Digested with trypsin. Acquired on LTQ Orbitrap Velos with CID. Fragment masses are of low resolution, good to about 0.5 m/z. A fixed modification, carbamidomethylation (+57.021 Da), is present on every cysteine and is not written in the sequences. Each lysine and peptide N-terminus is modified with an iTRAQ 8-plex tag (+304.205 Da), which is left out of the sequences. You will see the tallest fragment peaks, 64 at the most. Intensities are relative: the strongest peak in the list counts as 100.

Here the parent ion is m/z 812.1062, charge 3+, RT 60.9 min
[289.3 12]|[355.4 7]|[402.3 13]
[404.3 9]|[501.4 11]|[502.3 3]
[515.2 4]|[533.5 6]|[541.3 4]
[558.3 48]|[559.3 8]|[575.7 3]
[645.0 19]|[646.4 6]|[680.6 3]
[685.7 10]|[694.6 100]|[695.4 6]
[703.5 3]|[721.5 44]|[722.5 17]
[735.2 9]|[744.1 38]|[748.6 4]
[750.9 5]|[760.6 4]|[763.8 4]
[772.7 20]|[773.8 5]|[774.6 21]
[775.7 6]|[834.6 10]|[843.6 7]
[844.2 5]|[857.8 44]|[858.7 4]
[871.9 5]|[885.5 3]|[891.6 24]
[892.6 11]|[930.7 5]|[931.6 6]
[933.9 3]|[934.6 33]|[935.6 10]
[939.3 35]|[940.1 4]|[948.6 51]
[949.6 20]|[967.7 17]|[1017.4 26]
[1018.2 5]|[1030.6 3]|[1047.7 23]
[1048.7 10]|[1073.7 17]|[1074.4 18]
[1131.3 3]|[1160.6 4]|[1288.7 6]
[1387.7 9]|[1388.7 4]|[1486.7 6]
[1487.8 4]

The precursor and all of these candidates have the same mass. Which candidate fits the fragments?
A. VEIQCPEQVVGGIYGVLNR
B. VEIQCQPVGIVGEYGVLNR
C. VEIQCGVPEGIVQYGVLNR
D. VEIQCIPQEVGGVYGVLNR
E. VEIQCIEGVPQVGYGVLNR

Select A (VEIQCPEQVVGGIYGVLNR). Looking at matched b and y ions, we get 19 for A, 11 for B, 15 for C, 14 for D and 14 for E.

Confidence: near certain, 99%
Matched peaks: 289.3 is y2 | 402.3 is y3 | 404.3 is b1 | 501.4 is y4 | 502.3 is y4 13C | 533.5 is b2 | 541.3 is y5-NH3 | 558.3 is y5 | 559.3 is y5 13C | 645.0 is b8++ | 646.4 is b3 | 685.7 is b9-H2O++ | 694.6 is b9++ | 703.5 is y6-H2O | 721.5 is y6 | 722.5 is y6 13C | 735.2 is b10-H2O++ | 744.1 is b10++ | 750.9 is y14++ | 772.7 is b11++ | 774.6 is b4 | 775.7 is b4 13C | 834.6 is y7 | 857.8 is b13++ | 891.6 is y8 | 892.6 is y8 13C | 931.6 is y9-NH3 | 934.6 is b5 | 935.6 is b5 13C | 939.3 is b14++ | 948.6 is y9 | 949.6 is y9 13C | 967.7 is b15++ | 1017.4 is b16++ | 1047.7 is y10 | 1048.7 is y10 13C | 1073.7 is b17++ | 1160.6 is b7 | 1288.7 is b8 | 1387.7 is b9 | 1388.7 is b9 13C